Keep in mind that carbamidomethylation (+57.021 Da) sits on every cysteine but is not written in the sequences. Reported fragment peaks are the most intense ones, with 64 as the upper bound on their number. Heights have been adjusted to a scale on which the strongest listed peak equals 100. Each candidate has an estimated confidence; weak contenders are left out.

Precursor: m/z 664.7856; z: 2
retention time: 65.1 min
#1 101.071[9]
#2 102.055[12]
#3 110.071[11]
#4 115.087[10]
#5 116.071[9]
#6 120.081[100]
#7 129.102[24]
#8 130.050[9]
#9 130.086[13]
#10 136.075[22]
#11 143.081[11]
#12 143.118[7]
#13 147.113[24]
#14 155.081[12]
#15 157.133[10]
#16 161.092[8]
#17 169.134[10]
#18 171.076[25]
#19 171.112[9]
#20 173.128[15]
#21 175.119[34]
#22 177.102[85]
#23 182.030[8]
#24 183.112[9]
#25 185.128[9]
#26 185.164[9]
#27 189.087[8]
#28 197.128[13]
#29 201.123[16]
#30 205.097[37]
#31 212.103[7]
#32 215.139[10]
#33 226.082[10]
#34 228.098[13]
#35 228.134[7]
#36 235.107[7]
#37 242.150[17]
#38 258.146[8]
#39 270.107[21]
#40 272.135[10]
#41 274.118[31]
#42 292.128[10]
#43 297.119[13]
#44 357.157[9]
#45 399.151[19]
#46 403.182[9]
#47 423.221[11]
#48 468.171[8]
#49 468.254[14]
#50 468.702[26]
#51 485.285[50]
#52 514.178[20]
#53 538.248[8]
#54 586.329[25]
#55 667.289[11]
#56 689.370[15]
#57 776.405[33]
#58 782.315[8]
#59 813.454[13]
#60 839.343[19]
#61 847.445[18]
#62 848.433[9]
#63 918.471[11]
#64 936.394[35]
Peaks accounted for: 147.11: y(1) +K; 423.22: y(3) +FE; 538.25: y(4) +D; 667.29: y(5) +E; 782.32: y(6) +D; 839.34: y(7) +G; 936.39: y(8) +P; 468.70: y(8)(2+); 205.10: b(2) +GF; 292.13: b(3) +S; 129.10: y(1)-H2O; 130.09: y(1)-NH3; 258.15: y(2)-H2O; 274.12: b(3)-H2O; 177.10: a(2); 270.11: internal PGD; 399.15: internal PGDE; 514.18: internal PGDED; 102.06: E immonium; 120.08: F immonium
Matches:
- GFSTPGDEDFEK (confidence 99%)
Calculated monoisotopic mass: 1327.5568 Da; Backbone bonds with an ion: 9 of 11; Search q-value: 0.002; Order not shown by the fragments: G1-F2, F10-E11

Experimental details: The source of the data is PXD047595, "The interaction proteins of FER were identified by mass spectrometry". Biological source: Arabidopsis thaliana. The peptides result from digestion with trypsin. Fragmentation by HCD; spectra measured on Q Exactive Plus.